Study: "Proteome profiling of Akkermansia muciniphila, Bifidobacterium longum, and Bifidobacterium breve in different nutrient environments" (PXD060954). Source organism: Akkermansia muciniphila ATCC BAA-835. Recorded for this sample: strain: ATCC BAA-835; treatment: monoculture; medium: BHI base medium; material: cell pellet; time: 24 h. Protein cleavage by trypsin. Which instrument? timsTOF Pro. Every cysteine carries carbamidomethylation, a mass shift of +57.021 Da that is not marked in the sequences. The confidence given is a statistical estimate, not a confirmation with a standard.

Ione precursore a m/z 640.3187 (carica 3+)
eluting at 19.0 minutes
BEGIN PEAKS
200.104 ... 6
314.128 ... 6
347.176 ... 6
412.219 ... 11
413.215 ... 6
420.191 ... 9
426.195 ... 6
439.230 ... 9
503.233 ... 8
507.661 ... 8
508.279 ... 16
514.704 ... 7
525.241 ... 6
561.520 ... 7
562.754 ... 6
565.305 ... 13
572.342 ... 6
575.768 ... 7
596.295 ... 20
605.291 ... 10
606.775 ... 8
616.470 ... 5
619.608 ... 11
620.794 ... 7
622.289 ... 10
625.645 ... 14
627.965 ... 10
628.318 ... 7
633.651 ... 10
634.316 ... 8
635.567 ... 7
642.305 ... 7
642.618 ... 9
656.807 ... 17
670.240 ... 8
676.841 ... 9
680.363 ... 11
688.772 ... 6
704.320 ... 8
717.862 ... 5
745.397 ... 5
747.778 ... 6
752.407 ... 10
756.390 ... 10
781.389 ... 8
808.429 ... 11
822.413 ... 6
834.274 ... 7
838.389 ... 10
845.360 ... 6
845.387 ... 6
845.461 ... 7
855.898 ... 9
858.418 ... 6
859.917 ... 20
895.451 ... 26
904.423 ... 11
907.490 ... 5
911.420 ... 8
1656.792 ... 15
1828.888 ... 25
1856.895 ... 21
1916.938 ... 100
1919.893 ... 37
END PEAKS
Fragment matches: {"y4": 508.279, "y6 +AT": 680.363, "y8 +GA": 808.429, "y9 +S": 895.451, "y18 2+": 859.917, "b10": 911.420, "y9-H2O 2+": 439.230, "y17-H2O 2+": 822.413, "precursor-H2O 3+": 634.316}
Proposed sequence: VTGTDGGSLVLSGAATGLYR plus an aluminium ion in place of three protons (+23.958 Da), site not determined (low)
Observed mass: 1917.934 Da